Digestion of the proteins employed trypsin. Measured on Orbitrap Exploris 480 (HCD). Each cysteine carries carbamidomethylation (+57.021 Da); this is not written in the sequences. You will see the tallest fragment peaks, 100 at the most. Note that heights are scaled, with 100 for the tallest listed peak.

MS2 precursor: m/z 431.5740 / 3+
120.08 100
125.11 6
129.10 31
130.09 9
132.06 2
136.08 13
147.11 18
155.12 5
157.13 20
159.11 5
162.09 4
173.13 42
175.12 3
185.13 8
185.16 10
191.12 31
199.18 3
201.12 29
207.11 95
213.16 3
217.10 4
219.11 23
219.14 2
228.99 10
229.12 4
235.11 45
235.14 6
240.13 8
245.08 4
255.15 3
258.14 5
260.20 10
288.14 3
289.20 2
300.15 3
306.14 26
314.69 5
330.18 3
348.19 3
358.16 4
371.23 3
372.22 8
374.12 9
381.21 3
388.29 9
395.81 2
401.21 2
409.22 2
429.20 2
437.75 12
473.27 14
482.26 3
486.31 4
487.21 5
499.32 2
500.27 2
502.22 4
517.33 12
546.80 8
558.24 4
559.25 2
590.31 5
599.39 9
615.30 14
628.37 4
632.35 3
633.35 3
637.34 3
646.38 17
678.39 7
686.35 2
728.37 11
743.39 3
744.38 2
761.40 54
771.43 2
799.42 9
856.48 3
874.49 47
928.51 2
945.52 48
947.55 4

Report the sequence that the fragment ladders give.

The precursor at m/z 431.5740 with charge 3+ has a neutral mass of 1291.700 Da.

y fragments, read from the C-terminus, starting with one water and one proton (19.018):
y1 147.11: +128.09 = K
y2 260.20: +113.09 = L/I
y3 388.29: +128.09 = K
y4 517.33: +129.04 = E
y5 646.38: +129.05 = E
y6 761.40: +115.02 = D
y7 874.49: +113.09 = L/I
y8 945.52: +71.03 = A
How far from the last y ion to MH+? 347.19 = an unassigned stretch

b series (read from the N-terminus; start 1.007, a proton):
b2 201.12: +200.11 = a gap consistent with L/I + S, or T + V
b3 348.19: +147.07 = F

Reading, N- to C-terminus: [200.11]FALDEEKLK (unresolved stretches are given as masses). Leu and Ile weigh the same, so both are written L.

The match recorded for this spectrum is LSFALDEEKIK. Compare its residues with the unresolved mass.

200.11 Da is LS, whose residues add up to 200.116.
Total: 1291.702 Da calculated, 1291.700 Da from the precursor.

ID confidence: 0.99
Ion assignments: 120.08 = imm(F) | 129.10 = y1-H2O | 130.09 = y1-NH3 | 147.11 = y1 | 157.13 = int. AL-CO | 173.13 = a2 | 185.13 = int. AL | 191.12 = int. FA-CO | 201.12 = b2 | 207.11 = int. SF-CO | 217.10 = int. SF-H2O | 219.11 = int. FA | 229.12 = int. LD | 235.11 = int. SF | 240.13 = int. EK-H2O | 245.08 = int. DE | 258.14 = int. EK | 260.20 = y2 | 288.14 = int. SFA-H2O | 300.15 = int. ALD | 306.14 = int. SFA | 314.69 = y5-H2O(2+) | 330.18 = b3-H2O | 348.19 = b3 | 358.16 = int. LDE | 371.23 = int. EKI | 374.12 = int. DEE | 381.21 = y6(2+) | 388.29 = y3 | 401.21 = b4-H2O | 429.20 = int. ALDE | 437.75 = y7(2+) | 473.27 = y8(2+) | 487.21 = int. LDEE | 499.32 = y4-H2O | 500.27 = int. EEKI | 502.22 = int. DEEK | 517.33 = y4 | 546.80 = y9(2+) | 590.31 = y10(2+) | 628.37 = y5-H2O | 646.38 = y5 | 743.39 = y6-H2O | 744.38 = y6-NH3 | 761.40 = y6 | 856.48 = y7-H2O | 874.49 = y7 | 945.52 = y8